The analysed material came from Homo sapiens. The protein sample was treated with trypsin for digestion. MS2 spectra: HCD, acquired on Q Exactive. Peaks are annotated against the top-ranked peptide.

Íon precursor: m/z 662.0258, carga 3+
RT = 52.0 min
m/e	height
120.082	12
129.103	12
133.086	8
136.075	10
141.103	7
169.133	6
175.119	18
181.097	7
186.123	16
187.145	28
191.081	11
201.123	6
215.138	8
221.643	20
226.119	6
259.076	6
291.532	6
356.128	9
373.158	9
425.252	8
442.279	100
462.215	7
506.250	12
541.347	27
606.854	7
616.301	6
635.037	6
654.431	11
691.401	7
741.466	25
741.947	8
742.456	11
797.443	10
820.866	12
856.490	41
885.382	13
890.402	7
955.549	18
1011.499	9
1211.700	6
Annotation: 175.119: y1 +R | 442.279: y4 +PIG | 221.643: y4^2 | 541.347: y5 +V | 654.431: y6 +L | 741.466: y7 +S | 856.490: y8 +D | 955.549: y9 +V | 1211.700: y11 +K[Carbamidomethyl]A | 741.947: y14^2 +TGI | 425.252: y4-NH3 | 797.443: y15-NH3^2 | 356.128: b3-H2O | 1011.499: b9-H2O | 506.250: b9-H2O^2 | 201.123: int. SL | 373.158: int. PM[Oxidation]Q
Proposed sequence: EPM[Oxidation]QTGIK[Carbamidomethyl]AVDSLVPIGR
Reliability: moderate
Competing matches: none close